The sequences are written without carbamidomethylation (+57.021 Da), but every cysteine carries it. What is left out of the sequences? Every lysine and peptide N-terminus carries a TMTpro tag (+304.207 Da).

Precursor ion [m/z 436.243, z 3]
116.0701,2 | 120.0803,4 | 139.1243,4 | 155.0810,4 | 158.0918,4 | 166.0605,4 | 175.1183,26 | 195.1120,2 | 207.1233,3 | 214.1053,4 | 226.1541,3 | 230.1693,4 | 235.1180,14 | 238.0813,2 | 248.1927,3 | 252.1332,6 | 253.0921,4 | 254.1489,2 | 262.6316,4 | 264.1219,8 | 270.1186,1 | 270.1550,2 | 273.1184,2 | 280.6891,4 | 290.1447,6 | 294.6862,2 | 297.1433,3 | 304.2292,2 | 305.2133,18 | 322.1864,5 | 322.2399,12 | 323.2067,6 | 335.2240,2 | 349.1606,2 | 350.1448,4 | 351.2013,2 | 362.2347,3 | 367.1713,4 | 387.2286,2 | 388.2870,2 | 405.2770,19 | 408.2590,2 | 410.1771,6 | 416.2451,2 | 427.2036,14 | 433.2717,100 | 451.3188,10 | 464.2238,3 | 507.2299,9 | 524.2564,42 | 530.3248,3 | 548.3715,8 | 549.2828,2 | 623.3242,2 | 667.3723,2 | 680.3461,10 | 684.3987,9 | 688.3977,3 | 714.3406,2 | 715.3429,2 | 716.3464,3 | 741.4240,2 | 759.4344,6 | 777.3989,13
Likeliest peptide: QPPGVPHDR (0.99)
Molecular formula: C51[13C]7H92N16[15N]2O16 | From protein: Matrix remodeling-associated protein 8 (MXRA8, Q9BRK3) | Organism: Homo sapiens
Interpreted peaks:
| m/z | ion |
|---|---|
| 155.0810 | internal-PG |
| 158.0918 | y1-NH3 |
| 175.1183 | y1 |
| 195.1120 | internal-PP |
| 207.1233 | internal-PH-CO |
| 214.1053 | y3 2+ |
| 235.1180 | internal-PH |
| 252.1332 | internal-PPG |
| 253.0921 | internal-HD |
| 254.1489 | internal-PGV |
| 262.6316 | y4 2+ |
| 273.1184 | y2-NH3 |
| 290.1447 | y2 |
| 305.2133 | whole tag |
| 350.1448 | internal-PHD |
| 351.2013 | internal-PPGV |
| 405.2770 | a1 |
| 410.1771 | y3-NH3 |
| 427.2036 | y3 |
| 433.2717 | b1 |
| 507.2299 | y4-NH3 |
| 524.2564 | y4 |
| 530.3248 | b2 |
| 623.3242 | y5 |
| 667.3723 | b4-NH3 |
| 680.3461 | y6 |
| 684.3987 | b4 |
| 777.3989 | y7 |

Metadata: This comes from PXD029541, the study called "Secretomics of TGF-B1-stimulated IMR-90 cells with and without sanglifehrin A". The specimen is from Homo sapiens. Conditions of this sample: strain: IMR-90; material: lung fibroblast culture supernatant (secretome); method: TMT multiplexed, Orbitrap Fusion Lumos; extract: tryptic peptides. The digesting enzyme was trypsin.